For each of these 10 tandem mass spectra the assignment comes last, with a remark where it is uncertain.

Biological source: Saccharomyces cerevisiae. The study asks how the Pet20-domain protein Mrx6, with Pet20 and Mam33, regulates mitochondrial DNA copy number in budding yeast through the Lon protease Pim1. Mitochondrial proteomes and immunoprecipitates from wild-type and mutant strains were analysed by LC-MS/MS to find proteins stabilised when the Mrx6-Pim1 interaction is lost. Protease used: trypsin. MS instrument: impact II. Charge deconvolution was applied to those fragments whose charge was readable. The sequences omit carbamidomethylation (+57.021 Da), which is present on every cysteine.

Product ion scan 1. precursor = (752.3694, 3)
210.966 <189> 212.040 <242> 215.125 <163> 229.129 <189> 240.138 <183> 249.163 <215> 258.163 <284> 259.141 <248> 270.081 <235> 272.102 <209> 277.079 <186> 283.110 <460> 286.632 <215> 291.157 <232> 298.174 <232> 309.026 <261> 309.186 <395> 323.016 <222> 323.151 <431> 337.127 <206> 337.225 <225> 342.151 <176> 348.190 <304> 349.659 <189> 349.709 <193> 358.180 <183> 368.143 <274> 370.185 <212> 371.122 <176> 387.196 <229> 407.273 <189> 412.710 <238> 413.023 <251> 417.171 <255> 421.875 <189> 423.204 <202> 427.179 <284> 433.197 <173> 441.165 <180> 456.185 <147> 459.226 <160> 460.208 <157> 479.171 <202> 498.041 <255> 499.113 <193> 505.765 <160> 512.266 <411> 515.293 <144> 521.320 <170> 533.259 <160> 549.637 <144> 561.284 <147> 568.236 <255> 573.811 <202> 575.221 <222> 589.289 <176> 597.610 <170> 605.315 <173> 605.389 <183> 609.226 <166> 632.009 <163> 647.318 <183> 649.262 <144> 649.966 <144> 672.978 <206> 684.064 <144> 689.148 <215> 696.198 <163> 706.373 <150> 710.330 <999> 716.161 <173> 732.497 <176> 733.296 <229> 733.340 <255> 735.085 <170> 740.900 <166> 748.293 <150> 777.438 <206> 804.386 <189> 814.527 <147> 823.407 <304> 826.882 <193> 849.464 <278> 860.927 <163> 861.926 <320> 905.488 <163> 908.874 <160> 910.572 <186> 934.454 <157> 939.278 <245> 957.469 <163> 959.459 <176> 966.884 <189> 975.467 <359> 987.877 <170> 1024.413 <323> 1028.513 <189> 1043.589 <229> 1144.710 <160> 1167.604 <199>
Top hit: GTVSDDISSLLQESLGSM(ox)PFR - probable
Calculated mass: 2254.0787 Da
Share of listed intensity explained: 11%
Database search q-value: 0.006
Marked peaks: b3-18 (240.14); b5 (460.21); b6 (575.22); y6 (710.33); y7 (823.41); b10-18 (957.47); b10 (975.47)

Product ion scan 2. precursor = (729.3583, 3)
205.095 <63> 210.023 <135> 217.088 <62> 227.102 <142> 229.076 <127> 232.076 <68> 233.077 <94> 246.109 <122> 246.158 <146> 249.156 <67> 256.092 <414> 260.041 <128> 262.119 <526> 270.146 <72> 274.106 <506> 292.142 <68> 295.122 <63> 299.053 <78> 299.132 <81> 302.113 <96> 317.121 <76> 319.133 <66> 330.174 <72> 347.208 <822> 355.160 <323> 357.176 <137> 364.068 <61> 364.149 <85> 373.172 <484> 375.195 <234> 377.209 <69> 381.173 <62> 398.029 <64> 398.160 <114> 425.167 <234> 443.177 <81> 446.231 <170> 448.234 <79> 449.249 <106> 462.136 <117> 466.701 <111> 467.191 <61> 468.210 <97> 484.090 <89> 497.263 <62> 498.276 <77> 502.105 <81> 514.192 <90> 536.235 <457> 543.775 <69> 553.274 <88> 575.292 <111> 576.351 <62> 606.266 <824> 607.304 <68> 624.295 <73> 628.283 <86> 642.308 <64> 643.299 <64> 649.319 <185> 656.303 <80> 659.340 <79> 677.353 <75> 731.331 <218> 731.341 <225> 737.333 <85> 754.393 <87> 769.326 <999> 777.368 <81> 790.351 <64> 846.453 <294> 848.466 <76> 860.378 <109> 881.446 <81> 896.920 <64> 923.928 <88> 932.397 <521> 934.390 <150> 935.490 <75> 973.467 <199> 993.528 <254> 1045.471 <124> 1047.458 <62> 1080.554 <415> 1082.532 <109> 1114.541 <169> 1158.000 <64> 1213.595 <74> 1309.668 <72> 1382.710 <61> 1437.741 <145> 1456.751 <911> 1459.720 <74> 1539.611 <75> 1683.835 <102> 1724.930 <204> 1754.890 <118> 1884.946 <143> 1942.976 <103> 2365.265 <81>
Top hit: DWCLSGKGPLVLEYETYR - probable
Calculated mass: 2185.0514 Da
Share of listed intensity explained: 10%
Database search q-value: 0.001
Marked peaks: b2 (302.11); b3 (462.14); b11^2+ (607.30); y5 (731.33); y13-17^2+ (754.39); y6 (860.38); y7 (973.47); b10 (1114.54); b11 (1213.60); b12-17 (1309.67); b13-18 (1437.74); y15 (1724.93); y16 (1884.95)

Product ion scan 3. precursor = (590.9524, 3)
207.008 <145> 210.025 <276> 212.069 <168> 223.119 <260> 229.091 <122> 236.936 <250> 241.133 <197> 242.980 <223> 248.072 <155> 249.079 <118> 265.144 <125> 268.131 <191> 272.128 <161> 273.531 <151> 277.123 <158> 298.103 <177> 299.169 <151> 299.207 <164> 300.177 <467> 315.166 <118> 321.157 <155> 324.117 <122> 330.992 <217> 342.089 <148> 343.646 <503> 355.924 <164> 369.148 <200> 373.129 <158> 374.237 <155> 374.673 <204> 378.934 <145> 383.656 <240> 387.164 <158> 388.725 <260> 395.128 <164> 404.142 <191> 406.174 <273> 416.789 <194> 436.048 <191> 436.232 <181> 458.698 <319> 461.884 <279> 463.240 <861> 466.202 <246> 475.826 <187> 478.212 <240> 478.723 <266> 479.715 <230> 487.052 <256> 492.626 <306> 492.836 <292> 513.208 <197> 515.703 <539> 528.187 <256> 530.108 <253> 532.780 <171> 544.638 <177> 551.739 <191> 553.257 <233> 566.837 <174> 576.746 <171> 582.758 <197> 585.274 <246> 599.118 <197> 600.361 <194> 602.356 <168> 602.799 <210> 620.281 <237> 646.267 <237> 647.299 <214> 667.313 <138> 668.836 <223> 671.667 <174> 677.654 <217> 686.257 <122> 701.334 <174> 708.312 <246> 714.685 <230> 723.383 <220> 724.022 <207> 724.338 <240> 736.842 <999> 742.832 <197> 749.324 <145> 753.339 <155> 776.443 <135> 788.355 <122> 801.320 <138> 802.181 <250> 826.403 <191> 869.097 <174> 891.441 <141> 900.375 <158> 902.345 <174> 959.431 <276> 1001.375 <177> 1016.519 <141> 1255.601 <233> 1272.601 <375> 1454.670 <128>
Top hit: ALNAEGTCTGEHGVGIGK - possible
Marked peaks: b3 (299.17); y3-18 (299.21); y4 (374.24); parent-17^3+ (585.27); y14^2+ (701.33); y15^2+ (736.84); b9-18 (900.38); y13 (1272.60); y15-18 (1454.67)

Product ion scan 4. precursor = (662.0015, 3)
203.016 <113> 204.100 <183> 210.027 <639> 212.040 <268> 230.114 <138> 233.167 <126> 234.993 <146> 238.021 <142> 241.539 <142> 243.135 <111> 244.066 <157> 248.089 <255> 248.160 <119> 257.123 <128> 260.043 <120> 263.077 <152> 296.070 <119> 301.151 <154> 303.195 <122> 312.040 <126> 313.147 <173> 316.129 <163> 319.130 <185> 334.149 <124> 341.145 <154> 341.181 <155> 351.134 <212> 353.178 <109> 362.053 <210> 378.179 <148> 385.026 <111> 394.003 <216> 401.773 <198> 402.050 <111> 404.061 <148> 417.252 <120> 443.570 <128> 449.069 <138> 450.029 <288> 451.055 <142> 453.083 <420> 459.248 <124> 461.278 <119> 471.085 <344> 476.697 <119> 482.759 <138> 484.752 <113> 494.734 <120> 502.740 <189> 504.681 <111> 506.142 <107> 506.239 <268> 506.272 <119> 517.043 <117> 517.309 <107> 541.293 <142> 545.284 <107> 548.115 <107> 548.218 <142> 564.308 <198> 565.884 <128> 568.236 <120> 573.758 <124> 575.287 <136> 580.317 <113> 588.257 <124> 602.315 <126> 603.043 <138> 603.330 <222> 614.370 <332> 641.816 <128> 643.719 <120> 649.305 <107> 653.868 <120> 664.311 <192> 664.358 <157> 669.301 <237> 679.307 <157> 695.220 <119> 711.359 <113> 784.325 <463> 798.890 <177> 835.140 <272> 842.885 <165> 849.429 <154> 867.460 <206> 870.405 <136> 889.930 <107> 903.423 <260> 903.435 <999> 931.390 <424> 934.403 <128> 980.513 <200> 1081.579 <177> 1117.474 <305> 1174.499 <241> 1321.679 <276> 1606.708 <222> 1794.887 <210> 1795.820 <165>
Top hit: FLRDTFSITPNEGPFSR - probable
Calculated mass: 1982.9850 Da
Share of listed intensity explained: 14%
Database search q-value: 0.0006
Marked peaks: a2 (233.17); y9^2+ (502.74); y4 (506.27); b9^2+ (541.29); y5-18 (545.28); y15^3+ (575.29); b12^2+ (711.36); b7-18 (849.43); y8 (903.44); b8 (980.51); b9 (1081.58)

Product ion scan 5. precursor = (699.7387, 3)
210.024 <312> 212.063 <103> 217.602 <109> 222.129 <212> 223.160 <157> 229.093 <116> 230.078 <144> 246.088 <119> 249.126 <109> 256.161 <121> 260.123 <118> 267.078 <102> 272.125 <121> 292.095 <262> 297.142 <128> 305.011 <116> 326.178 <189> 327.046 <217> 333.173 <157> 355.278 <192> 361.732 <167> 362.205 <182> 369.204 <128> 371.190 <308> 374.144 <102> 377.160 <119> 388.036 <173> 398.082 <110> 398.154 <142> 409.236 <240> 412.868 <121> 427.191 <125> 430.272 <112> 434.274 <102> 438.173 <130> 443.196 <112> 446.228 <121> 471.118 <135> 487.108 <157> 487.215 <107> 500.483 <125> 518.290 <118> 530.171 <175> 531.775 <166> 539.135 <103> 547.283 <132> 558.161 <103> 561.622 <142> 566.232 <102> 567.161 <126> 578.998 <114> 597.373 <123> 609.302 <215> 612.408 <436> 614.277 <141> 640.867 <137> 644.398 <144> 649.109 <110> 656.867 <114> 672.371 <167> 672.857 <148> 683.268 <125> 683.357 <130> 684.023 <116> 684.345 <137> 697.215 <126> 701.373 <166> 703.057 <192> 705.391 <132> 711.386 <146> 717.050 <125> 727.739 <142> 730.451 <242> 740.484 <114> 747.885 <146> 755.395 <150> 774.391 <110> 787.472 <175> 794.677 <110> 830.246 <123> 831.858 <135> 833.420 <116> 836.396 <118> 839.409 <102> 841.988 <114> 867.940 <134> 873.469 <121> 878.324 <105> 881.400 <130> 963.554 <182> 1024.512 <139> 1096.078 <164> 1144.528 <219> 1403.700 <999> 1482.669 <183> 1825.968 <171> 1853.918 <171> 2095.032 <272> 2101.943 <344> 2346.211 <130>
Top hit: TFLVGIVGVDVDAAQPILAAK - probable
Calculated mass: 2096.1881 Da
Share of listed intensity explained: 8%
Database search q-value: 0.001
Marked peaks: b2 (249.13); b3 (362.21); b5 (518.29); y6 (612.41); b7 (730.45); b8 (787.47)

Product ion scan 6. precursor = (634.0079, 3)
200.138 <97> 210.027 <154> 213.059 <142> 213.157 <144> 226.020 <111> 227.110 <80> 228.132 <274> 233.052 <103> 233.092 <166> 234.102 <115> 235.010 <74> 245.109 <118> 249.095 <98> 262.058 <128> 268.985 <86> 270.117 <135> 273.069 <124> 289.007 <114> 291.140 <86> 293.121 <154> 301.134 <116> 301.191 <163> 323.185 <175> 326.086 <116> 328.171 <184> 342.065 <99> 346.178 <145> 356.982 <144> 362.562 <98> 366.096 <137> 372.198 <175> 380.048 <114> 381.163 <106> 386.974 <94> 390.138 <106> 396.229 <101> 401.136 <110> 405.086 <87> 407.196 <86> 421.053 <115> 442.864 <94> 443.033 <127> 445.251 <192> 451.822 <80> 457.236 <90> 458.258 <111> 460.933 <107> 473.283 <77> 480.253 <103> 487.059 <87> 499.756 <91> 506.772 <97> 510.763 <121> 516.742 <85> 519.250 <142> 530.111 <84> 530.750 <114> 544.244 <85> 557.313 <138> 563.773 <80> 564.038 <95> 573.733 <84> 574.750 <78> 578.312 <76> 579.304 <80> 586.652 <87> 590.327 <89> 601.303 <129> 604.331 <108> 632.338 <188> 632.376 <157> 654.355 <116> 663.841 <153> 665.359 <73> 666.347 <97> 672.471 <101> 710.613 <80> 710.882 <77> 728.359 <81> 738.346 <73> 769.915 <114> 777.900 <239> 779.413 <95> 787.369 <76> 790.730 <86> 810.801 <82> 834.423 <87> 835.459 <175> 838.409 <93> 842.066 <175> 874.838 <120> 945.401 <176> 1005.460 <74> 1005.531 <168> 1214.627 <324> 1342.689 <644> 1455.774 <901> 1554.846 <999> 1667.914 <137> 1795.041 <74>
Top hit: MTIVLQGQDGVVEQARR - probable
Calculated mass: 1898.9996 Da
Share of listed intensity explained: 28%
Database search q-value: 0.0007
Marked peaks: b2 (233.09); b3-18 (328.17); b3 (346.18); b4 (445.25); y9-17^2+ (506.77); y10^2+ (579.30); y16^3+ (590.33); y11 (1214.63); y12 (1342.69); y13 (1455.77); y14 (1554.85); y15 (1667.91)

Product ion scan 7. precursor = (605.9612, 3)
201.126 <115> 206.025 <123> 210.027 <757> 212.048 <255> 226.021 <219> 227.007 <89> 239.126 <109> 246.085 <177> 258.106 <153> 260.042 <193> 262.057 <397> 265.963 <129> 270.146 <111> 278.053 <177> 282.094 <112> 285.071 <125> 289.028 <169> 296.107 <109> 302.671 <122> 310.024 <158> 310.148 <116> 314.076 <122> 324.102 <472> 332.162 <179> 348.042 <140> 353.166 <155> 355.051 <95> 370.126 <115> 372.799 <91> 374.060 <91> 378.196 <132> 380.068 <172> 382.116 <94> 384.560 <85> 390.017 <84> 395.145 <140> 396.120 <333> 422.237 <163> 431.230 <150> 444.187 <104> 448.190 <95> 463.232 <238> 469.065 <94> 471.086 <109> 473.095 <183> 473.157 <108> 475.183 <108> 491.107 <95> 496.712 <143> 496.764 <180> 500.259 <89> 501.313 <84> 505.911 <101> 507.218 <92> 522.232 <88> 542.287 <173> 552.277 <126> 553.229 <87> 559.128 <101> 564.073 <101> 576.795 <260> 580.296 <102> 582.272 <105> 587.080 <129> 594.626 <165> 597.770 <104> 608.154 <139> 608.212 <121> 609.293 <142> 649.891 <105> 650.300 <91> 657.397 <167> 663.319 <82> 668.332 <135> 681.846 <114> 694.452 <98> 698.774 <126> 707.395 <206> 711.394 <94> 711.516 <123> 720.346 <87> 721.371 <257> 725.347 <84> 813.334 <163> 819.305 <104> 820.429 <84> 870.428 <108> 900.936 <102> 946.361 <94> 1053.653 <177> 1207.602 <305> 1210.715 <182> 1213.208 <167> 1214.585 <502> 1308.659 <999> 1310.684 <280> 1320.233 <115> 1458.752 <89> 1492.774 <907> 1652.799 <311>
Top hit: YCAITGASDGIGKEFAR - probable
Calculated mass: 1814.8621 Da
Share of listed intensity explained: 21%
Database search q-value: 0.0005
Marked peaks: a2 (296.11); b2 (324.10); b3 (395.15); y9^2+ (496.76); y6 (707.40); y12 (1207.60); y13 (1308.66); y15 (1492.77); y16 (1652.80)

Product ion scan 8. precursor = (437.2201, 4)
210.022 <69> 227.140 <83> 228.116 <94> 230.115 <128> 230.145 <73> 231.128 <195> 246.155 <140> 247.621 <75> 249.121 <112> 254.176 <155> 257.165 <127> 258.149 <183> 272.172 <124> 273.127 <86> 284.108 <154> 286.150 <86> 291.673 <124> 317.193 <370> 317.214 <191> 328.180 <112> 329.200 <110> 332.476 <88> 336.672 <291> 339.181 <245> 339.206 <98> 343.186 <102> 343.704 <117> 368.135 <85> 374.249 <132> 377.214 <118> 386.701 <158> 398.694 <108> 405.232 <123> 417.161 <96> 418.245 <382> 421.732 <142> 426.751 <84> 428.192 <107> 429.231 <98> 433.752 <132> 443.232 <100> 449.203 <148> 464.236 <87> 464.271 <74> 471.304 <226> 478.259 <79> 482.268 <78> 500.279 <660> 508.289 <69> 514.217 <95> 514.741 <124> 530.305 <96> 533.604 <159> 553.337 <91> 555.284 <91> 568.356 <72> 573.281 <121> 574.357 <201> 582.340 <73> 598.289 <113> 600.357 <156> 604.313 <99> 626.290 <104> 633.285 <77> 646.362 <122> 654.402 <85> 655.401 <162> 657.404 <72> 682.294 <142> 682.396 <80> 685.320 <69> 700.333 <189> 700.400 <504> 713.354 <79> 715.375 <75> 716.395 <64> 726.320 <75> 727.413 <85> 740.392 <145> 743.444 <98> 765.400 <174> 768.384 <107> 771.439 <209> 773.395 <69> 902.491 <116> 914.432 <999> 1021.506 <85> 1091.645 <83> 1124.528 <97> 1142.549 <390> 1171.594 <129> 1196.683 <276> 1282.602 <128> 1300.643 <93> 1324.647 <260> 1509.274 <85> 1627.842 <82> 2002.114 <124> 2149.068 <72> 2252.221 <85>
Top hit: REREEVDIDWTAAR - confident
Calculated mass: 1744.8493 Da
Share of listed intensity explained: 20%
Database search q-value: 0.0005
Marked peaks: y2 (246.16); b2 (286.15); y3 (317.19); y4 (418.25); b7-17^2+ (449.20); y5 (604.31); b5 (700.33); b7 (914.43); b9-18 (1124.53); b9 (1142.55)

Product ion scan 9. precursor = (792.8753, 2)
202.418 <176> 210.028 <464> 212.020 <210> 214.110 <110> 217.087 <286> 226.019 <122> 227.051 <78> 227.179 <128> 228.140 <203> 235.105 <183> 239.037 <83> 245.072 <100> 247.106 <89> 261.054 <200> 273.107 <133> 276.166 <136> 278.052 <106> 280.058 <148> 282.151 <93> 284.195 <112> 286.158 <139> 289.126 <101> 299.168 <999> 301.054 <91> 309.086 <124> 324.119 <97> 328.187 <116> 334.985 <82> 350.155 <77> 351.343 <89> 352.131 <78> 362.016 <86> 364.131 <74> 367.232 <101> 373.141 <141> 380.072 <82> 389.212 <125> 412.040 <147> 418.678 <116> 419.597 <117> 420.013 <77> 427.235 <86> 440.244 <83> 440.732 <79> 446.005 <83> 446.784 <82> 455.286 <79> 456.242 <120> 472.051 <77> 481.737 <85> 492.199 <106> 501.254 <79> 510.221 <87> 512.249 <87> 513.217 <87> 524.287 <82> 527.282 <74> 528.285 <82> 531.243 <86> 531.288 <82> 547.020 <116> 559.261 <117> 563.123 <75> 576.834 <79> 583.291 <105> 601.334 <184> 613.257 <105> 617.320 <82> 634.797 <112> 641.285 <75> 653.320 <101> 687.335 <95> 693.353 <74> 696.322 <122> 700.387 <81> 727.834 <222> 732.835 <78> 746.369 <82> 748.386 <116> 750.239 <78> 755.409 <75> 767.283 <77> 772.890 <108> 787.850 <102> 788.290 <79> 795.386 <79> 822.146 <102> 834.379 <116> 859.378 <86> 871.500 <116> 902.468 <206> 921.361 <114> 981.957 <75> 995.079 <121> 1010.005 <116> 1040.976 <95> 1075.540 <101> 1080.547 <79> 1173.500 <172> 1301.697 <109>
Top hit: LNALNAEMSESMFK - probable
Calculated mass: 1583.7324 Da
Share of listed intensity explained: 14%
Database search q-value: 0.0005
Marked peaks: y2-18 (276.17); b3 (299.17); y4 (512.25); y11-18^2+ (634.80); y5 (641.29); y7 (859.38); y10 (1173.50)

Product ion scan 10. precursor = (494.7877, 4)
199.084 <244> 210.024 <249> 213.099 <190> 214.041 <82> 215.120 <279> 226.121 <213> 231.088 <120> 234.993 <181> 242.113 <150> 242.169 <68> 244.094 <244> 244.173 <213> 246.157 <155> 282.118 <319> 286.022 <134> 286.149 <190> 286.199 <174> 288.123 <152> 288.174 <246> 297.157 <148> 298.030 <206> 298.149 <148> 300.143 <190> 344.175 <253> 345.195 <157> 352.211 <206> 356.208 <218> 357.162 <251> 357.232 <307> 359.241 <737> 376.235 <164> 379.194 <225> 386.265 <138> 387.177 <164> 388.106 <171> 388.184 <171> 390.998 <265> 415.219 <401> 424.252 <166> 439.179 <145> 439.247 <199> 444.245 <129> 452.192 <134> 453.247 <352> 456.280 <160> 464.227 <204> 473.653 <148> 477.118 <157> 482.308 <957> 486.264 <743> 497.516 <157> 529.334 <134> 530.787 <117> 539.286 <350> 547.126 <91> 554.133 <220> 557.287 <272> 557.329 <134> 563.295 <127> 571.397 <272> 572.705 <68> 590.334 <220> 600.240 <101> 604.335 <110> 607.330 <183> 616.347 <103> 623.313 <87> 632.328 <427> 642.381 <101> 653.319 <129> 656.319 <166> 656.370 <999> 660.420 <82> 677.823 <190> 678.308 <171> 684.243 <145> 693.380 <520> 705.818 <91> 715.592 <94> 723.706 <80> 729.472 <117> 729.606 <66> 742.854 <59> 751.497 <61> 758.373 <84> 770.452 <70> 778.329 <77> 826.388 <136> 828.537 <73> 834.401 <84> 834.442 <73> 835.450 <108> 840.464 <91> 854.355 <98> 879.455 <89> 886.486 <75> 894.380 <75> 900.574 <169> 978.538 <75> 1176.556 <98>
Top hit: RYATASAIAATAVASLVLAR - probable
Calculated mass: 1975.1215 Da
Share of listed intensity explained: 13%
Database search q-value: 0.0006
Marked peaks: y2 (246.16); y5^2+ (286.20); y3 (359.24); b9-18^2+ (444.25); b9^2+ (453.25); b11^2+ (539.29); b5 (563.30); y5 (571.40); y7 (729.47); y8 (828.54); b8 (834.44)